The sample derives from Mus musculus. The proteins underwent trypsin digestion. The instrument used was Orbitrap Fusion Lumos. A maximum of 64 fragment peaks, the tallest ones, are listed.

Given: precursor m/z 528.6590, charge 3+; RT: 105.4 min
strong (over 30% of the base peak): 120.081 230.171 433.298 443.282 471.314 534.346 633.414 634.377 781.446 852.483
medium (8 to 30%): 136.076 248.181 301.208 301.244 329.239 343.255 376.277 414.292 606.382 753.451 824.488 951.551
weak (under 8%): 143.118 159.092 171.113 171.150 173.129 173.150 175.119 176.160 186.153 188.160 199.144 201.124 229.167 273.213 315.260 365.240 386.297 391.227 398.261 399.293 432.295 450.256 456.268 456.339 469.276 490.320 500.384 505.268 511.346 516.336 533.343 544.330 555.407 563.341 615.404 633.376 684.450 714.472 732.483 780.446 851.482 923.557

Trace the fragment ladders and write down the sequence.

In neutral form, the 3+ precursor at m/z 528.6590 has a mass of 1582.955 Da.

Start at 19.018 (water plus a proton) and follow the y series from the C-terminus:
y1 376.277: +357.259 = K(+229.16)
y2 433.298: +57.021 = G
y3 534.346: +101.048 = T
y4 633.414: +99.068 = V
y5 732.483: +99.069 = V
Gap from the last y ion to MH+: 851.48 = a gap (residues unknown)

With a proton (1.007) as the starting point, the b ladder from the N-terminus reads:
b1 301.208: +300.201 = A with the terminal +229.16
b2 414.292: +113.084 = L/I
b3 471.314: +57.022 = G
b4 634.377: +163.063 = Y
b5 781.446: +147.069 = F
b6 852.483: +71.037 = A
b7 951.551: +99.068 = V

We match the spectrum to [TMT6plex]-ALGYFAVVTGK[TMT6plex], calculated mass 1582.949 Da. Telling L from I takes more than these masses.

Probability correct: 0.99
Fragment annotation: 120.081 is F immonium, 136.076 is Y immonium, 143.118 is int LG-CO, 171.113 is int LG, 171.150 is int VV-CO, 173.129 is int VT-CO, 199.144 is int VV, 201.124 is int VT, 230.171 is cleaved tag, 273.213 is a1, 301.208 is b1, 376.277 is y1, 386.297 is a2, 414.292 is b2, 433.298 is y2, 471.314 is b3, 516.336 is y3-H2O, 534.346 is y3, 606.382 is a4, 615.404 is y4-H2O, 633.376 is y10-H2O++, 633.414 is y4, 634.377 is b4, 714.472 is y5-H2O, 732.483 is y5, 753.451 is a5, 781.446 is b5, 824.488 is a6, 852.483 is b6, 923.557 is a7, 951.551 is b7